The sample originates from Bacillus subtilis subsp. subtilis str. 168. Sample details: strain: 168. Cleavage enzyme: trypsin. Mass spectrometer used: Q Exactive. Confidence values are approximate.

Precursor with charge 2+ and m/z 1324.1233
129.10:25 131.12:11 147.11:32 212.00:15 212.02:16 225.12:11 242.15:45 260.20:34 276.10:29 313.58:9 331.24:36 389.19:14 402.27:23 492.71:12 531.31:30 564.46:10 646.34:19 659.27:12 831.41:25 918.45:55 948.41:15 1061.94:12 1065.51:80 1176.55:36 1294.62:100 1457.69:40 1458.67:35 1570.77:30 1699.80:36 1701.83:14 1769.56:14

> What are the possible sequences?
LQM[+15.9949]QGM[+15.9949]NLELYTQFSGQDEAALK (confident, 99%)

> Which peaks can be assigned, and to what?
129.10 is y1-H2O; 147.11 is y1; 225.12 is b2-NH3; 242.15 is b2; 260.20 is y2; 276.10 is int QM[+15.9949]; 331.24 is y3; 389.19 is b3; 402.27 is y4; 531.31 is y5; 646.34 is y6; 831.41 is y8; 918.45 is y9; 948.41 is b8; 1065.51 is y10; 1176.55 is y11-NH3; 1294.62 is y12; 1457.69 is y13; 1570.77 is y14; 1699.80 is y15

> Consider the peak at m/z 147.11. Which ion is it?
m/z 147.11: y1, the last residue (K), charge 1+.

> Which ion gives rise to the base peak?
Peak at m/z 1294.62, assigned y12: the last 12 residues (TQFSGQDEAALK), charge 1+.

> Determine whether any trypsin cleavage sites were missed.
No.